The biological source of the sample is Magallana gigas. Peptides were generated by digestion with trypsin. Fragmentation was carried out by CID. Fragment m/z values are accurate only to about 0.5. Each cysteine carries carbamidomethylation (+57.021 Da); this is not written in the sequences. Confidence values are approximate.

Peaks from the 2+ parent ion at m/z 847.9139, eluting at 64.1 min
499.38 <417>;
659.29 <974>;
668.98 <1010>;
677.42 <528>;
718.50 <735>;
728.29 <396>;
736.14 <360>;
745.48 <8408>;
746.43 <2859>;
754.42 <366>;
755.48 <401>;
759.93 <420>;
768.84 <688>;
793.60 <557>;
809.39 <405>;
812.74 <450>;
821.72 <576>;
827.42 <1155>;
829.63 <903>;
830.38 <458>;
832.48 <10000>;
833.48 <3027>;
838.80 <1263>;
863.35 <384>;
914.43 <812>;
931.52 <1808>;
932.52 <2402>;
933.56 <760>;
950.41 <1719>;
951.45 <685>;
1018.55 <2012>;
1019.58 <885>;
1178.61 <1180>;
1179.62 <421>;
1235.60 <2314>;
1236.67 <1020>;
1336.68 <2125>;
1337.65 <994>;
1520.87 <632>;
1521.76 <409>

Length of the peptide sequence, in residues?
Its length is 16 residues.

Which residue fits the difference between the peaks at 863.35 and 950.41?
The spacing of 87.06 matches serine (S), whose residue mass is 87.03.

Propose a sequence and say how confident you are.
SATVTGCSVSPCTLVR [almost certain, 99%]

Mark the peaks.
499.38: b6-H2O, 659.29: b7-H2O, 668.98: y12 2+, 677.42: b7, 718.50: y13 2+, 745.48: y6, 746.43: y6 iso1, 759.93: y14-H2O 2+, 768.84: y14 2+, 832.48: y7, 833.48: y7 iso1, 838.80: precursor-H2O 2+, 863.35: b9, 914.43: y8-NH3, 931.52: y8, 932.52: b10-H2O, 933.56: b10-H2O iso1, 950.41: b10, 951.45: b10 iso1, 1018.55: y9, 1019.58: y9 iso1, 1178.61: y10, 1235.60: y11, 1236.67: y11 iso1, 1336.68: y12, 1337.65: y12 iso1, 1520.87: b15, 1521.76: b15 iso1

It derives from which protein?
Syntaxin-5 (CGI_10010550, K1QBE2), residues 370 to 385; number of other genes with the same peptide: 2.

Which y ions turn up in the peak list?
y6, y7, y8, y9, y10, y11, y12, y13 and y14.